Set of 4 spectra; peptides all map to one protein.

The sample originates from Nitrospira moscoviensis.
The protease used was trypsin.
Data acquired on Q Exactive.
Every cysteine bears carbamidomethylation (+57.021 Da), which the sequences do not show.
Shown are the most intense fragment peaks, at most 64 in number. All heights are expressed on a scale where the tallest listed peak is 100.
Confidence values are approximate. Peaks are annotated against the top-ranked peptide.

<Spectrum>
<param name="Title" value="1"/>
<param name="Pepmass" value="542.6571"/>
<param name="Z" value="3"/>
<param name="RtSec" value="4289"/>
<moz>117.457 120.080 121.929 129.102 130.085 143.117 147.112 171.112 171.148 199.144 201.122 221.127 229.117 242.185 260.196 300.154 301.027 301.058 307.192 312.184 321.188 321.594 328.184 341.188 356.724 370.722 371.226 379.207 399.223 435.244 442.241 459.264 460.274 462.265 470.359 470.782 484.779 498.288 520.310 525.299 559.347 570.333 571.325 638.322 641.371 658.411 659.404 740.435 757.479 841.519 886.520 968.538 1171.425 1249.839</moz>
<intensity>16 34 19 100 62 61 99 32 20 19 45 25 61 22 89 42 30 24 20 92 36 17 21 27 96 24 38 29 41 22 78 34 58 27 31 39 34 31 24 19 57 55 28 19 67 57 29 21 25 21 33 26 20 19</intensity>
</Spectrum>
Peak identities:
mz,ion
129.102,y1-H2O
130.085,y1-NH3
143.117,int. GI-CO
147.112,y1
171.112,int. GI
171.148,int. VV-CO
199.144,int. VV
201.122,int. ID-CO
229.117,int. ID
242.185,y2-H2O
260.196,y2
300.154,int. AVE
312.184,b6-H2O++
321.188,b6++
328.184,int. VEV
370.722,b7++
371.226,y3-H2O
399.223,int. AVEV
435.244,b8++
442.241,b4
460.274,y4
484.779,b9++
559.347,y5
570.333,b5
641.371,b6
658.411,y6
740.435,b7
757.479,y7
886.520,y8
Peptide: RGIDKAVEVVVAELK, 99%

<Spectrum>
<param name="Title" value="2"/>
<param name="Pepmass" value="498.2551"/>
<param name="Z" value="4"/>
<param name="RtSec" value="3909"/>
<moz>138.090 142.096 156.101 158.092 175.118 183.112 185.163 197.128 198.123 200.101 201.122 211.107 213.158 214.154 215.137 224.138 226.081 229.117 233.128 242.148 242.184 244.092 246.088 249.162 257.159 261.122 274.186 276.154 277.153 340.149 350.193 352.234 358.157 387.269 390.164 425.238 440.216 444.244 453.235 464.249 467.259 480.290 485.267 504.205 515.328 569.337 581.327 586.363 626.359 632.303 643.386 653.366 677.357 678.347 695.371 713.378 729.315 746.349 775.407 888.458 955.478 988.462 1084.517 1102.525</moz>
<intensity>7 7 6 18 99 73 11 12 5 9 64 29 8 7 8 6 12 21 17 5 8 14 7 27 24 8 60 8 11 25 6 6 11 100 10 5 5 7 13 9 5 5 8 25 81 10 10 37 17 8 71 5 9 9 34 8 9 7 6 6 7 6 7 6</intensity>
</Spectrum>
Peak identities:
mz,ion
158.092,y1-NH3
175.118,y1
185.163,int. LV-CO
200.101,int. AQ
201.122,a2
211.107,b2-H2O
213.158,int. LV
214.154,int. QL-CO
226.081,int. EN-H2O
229.117,b2
233.128,int. PY-CO
242.148,int. QL
242.184,int. LK
244.092,int. EN
246.088,int. NM
257.159,y2-NH3
261.122,int. PY
274.186,y2
340.149,b3-H2O
358.157,b3
387.269,y3
390.164,int. PYE
453.235,b4-H2O
485.267,int. ELKN
504.205,int. NPYE
515.328,y4
569.337,y5-NH3
581.327,b5-H2O
586.363,y5
626.359,y6-NH3
643.386,y6
695.371,b6-H2O
713.378,b6
888.458,y8
955.478,b8-H2O
1084.517,b9-H2O
1102.525,b9
Peptide: EVELKNPYENMGAQLVR, 99%

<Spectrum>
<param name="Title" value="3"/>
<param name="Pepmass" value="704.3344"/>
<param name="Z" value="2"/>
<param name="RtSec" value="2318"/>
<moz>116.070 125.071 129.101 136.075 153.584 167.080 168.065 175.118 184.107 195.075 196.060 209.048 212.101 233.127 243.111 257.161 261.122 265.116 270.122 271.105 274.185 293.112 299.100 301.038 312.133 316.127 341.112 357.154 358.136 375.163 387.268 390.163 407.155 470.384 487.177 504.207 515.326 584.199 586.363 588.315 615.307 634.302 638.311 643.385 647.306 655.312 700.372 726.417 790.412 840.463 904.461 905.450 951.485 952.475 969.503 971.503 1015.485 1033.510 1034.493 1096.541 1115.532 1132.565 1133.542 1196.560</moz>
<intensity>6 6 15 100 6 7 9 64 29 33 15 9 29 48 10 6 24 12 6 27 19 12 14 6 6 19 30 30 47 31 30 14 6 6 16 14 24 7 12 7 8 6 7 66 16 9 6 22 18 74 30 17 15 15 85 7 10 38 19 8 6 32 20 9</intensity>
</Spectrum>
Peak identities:
mz,ion
136.075,Imm-Y
175.118,y1
184.107,a2
195.075,b2-NH3
212.101,b2
233.127,int. PY-CO
257.161,y2-NH3
261.122,int. PY
265.116,int. YE-CO
274.185,y2
293.112,int. YE
357.154,b3-H2O
358.136,b3-NH3
375.163,b3
387.268,y3
390.163,int. PYE
407.155,int. YEN
487.177,b4-NH3
504.207,b4
515.326,y4
586.363,y5
638.311,y11-H2O++
643.385,y6
647.306,y11++
726.417,y7-CH4SO
790.412,y7
840.463,y8-CH4SO
904.461,y8
969.503,y9-CH4SO
1015.485,y9-H2O
1033.510,y9
1132.565,y10-CH4SO
1196.560,y10
Peptide: NPYENM[+15.9949]GAQLVR, 99%

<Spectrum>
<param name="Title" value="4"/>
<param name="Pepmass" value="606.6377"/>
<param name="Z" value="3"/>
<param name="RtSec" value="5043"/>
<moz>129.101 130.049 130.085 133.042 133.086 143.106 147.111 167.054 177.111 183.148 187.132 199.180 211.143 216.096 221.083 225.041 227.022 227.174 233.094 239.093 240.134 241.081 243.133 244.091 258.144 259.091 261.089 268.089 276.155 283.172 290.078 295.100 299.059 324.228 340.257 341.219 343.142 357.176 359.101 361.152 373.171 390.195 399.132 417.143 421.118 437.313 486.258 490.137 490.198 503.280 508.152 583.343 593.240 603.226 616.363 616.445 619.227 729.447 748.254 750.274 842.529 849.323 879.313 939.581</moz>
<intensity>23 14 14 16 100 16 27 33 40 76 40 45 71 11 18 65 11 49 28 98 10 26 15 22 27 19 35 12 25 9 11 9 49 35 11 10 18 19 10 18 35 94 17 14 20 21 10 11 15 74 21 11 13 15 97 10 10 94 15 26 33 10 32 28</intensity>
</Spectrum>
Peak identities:
mz,ion
129.101,y1-H2O
130.085,y1-NH3
133.042,Imm-C(cam)
147.111,y1
233.094,a2
258.144,y2-H2O
261.089,b2
276.155,y2
324.228,int. PLI
340.257,int. LIL
341.219,int. LIN
343.142,int. CSL-H2O
357.176,int. INE
361.152,int. CSL
373.171,y3-NH3
390.195,y3
421.118,b3
437.313,int. PLIL
486.258,y4-NH3
490.137,b4-H2O
503.280,y4
508.152,b4
603.226,b5-H2O
616.363,y5
729.447,y6
750.274,b6
842.529,y7
879.313,b7
939.581,y8
Peptide: MECSLEEPLILINEK, 99%

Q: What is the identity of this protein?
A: Chaperonin GroEL (groEL, A0A0K2G9S5).

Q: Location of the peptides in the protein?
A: EVELKNPYENMGAQLVR (58-74), NPYENMGAQLVR (63-74), RGIDKAVEVVVAELK (117-131), MECSLEEPLILINEK (210-224).

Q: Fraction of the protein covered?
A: 9% coverage, from 47 of 545 residues.